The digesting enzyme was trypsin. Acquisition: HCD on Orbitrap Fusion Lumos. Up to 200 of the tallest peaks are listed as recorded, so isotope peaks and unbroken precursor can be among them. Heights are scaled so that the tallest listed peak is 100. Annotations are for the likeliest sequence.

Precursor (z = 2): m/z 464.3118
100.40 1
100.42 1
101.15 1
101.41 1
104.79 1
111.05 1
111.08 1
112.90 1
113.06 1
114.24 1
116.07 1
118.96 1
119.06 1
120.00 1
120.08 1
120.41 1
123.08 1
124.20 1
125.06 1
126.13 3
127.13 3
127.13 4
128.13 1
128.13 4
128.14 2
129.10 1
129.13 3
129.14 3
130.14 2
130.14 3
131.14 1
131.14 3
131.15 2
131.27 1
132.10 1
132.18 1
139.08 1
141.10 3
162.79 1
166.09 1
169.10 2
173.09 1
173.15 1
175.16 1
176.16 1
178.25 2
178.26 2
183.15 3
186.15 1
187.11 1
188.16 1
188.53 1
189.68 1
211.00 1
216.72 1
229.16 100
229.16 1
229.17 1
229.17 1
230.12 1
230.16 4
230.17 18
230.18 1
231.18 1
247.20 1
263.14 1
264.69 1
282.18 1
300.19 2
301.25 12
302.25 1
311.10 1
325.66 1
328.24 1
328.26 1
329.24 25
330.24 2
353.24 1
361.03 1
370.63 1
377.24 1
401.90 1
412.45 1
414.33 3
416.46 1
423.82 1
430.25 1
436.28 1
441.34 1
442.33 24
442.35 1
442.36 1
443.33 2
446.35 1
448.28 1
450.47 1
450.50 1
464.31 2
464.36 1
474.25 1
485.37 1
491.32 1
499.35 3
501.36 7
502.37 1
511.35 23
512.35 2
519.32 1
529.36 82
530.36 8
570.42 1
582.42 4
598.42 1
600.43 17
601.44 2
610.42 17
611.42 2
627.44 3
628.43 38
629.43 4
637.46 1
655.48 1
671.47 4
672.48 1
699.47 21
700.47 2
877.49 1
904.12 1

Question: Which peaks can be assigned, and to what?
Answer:
  132.10 y1+
  229.16 y2+
  300.19 y3+
  329.24 b1+
  442.33 b2+
  529.36 b3+
  628.43 b4+
  699.47 b5+
  282.18 y3-H2O+
  511.35 b3-H2O+
  610.42 b4-H2O+
  301.25 a1+
  414.33 a2+
  501.36 a3+
  600.43 a4+
  671.47 a5+
  464.31 precursor++
  141.10 int. AP-CO
  169.10 int. AP
  187.11 int. SV
  230.17 whole tag
  126.13 reporter
  127.13 reporter
  127.13 reporter
  128.13 reporter
  128.13 reporter
  128.14 reporter
  129.13 reporter
  129.14 reporter
  130.14 reporter
  130.14 reporter
  131.14 reporter
  131.14 reporter
  131.15 reporter
  231.18 whole tag isotope
  302.25 a1+ isotope
  330.24 b1+ isotope
  443.33 b2+ isotope
  502.37 a3+ isotope
  512.35 b3-H2O+ isotope
  530.36 b3+ isotope
  601.44 a4+ isotope
  611.42 b4-H2O+ isotope
  629.43 b4+ isotope
  672.48 a5+ isotope
  700.47 b5+ isotope

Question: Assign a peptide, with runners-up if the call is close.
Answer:
- [TMT6plex]-VLSVAPL [0.95]

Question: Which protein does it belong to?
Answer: Ribose-phosphate pyrophosphokinase (prs, B8FY56), residues 288 to 294.

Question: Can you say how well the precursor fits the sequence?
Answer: theoretical_mz=464.3075; error=+9.4 ppm.